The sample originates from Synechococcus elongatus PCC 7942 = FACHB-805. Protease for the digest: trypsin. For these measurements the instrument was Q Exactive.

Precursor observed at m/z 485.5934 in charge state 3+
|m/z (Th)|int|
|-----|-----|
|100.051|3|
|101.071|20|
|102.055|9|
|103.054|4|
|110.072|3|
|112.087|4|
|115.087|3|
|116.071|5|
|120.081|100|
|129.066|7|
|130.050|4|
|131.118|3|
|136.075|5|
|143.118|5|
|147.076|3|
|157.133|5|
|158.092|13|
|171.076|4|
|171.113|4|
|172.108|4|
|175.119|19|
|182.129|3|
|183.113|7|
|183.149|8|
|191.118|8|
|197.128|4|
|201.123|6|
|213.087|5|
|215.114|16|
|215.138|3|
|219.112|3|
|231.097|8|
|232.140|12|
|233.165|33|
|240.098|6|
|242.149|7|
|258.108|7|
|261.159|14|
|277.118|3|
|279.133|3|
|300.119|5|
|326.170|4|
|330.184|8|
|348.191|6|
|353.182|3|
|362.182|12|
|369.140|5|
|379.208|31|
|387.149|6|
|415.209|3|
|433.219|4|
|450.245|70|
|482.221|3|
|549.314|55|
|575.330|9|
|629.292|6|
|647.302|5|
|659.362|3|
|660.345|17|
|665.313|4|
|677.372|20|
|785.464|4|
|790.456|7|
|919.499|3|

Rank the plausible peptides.
FLSSTELQVAFGR 99%

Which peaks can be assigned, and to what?
y1 = 175.12, y2 = 232.14, y3 = 379.21, y4 = 450.25, y5 = 549.31, y6 = 677.37, y7 = 790.46, y8 = 919.50, b2 = 261.16, b3 = 348.19, b6 = 665.31, y1-17 = 158.09, y2-17 = 215.11, y3-17 = 362.18, y4-17 = 433.22, y6-17 = 660.35, b3-18 = 330.18, b6-18 = 647.30, a2 = 233.17, internal-VA-28 = 143.12, internal-VA = 171.11, internal-LS-18 = 183.11, internal-AF-28 = 191.12, internal-LS = 201.12, internal-TE-18 = 213.09, internal-AF = 219.11, internal-TE = 231.10, internal-LQ = 242.15, immonium Q = 101.07, immonium E = 102.06, immonium R-17 = 112.09, immonium F = 120.08

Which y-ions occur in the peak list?
y1, y2, y3, y4, y5, y6, y7 and y8.

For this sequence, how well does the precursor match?
The theoretical m/z is 485.5928, which gives an error of +1.3 ppm.

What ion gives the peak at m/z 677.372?
m/z 677.372 = y6; the last 6 residues (QVAFGR), charge 1+.